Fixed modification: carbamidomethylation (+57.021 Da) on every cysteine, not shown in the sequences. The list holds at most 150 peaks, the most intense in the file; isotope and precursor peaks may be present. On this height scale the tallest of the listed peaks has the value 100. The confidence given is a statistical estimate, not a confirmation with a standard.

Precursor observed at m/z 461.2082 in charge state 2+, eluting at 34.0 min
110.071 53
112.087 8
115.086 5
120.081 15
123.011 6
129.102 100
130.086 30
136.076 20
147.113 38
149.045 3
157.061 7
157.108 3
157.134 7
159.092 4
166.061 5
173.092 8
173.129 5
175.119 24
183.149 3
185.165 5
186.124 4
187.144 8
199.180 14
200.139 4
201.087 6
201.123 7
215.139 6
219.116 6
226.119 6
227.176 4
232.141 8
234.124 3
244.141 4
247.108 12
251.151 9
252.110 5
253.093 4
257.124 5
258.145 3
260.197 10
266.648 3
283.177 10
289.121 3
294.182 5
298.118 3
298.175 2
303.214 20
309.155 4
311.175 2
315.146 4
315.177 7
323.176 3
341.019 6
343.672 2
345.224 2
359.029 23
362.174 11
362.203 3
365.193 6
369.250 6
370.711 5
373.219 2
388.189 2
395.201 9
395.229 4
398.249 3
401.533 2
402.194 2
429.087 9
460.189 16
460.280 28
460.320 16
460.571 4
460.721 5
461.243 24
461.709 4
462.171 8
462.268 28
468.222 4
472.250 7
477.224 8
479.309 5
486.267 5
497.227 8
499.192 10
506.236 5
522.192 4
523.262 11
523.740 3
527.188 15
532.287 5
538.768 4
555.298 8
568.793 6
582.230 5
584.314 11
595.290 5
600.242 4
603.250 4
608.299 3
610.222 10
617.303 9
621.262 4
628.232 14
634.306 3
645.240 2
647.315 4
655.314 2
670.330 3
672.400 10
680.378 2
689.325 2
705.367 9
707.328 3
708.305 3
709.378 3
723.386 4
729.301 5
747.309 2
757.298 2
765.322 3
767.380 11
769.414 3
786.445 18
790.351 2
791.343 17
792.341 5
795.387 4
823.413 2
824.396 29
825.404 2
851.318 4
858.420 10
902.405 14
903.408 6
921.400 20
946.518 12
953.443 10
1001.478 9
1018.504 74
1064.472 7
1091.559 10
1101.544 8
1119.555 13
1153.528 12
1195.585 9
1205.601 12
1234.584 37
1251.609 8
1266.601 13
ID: [-17.0265]-QYDHTFK
Confidence in the match: 99%
Modifications: cyclisation to pyroglutamate on the N-terminus | Chemical formula: C43H56N10O13 | Calculated mass: 920.4028 Da | Share of listed intensity explained: 25% | Cleavages seen: 5 of 6 | Order not fixed by the main ion series: Q1-Y2
Marked peaks: 129.102 is y1-H2O | 110.071 is imm(H) | 147.113 is y1 | 130.086 is y1-NH3 | 136.076 is imm(Y) | 527.188 is b4 | 120.081 is imm(F) | 628.232 is b5 | 247.108 is a2 | 499.192 is a4 | 610.222 is b5-H2O | 532.287 is y4 | 294.182 is y2 | 647.315 is y5 | 395.229 is y3 | 600.242 is a5 | 266.648 is y4^2 | 757.298 is b6-H2O

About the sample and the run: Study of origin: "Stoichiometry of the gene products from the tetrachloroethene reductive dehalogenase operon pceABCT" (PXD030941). The protease used was trypsin. Source instrument: Orbitrap Exploris 480.